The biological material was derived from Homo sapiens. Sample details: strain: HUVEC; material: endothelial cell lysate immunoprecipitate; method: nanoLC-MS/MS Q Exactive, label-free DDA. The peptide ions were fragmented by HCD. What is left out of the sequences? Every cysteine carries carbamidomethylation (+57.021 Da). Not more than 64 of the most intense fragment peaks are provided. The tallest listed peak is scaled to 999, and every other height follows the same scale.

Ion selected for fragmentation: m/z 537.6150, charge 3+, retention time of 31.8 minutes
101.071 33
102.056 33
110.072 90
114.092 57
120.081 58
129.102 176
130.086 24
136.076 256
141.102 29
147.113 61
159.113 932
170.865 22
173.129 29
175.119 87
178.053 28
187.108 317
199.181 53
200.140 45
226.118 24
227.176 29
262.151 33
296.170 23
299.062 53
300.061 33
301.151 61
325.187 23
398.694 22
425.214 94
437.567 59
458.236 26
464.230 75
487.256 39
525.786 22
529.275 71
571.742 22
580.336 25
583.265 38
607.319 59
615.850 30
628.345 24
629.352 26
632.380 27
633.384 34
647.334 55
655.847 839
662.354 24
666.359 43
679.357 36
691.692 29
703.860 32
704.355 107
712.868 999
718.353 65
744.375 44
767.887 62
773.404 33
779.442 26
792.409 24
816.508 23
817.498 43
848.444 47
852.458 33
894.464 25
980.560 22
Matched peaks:
ion	m/z
y11++	712.87
a2	159.11
y10++	655.85
b2	187.11
imm Y	136.08
y11-NH3++	704.36
y3	425.21
y1	175.12
b3	301.15
y9++	607.32
y10+++	437.57
y10-NH3++	647.33
y5	666.36
y2	262.15
imm Q	101.07
y11-H2O++	703.86
y6	779.44
y7	894.46
y8++	525.79
Best candidate: SVNPYRDLQIYSR (confidence 99%)
Elemental formula: C71H111N21O22 | Theoretical neutral mass: 1609.8213 Da | Cleavages seen: 10 of 12 | From protein: Unconventional myosin-Ic (MYO1C, O00159) | Protein's organism: Homo sapiens | Measured neutral mass: 1609.823 Da | Stretches of unproven order: S1-V2, Q9-I10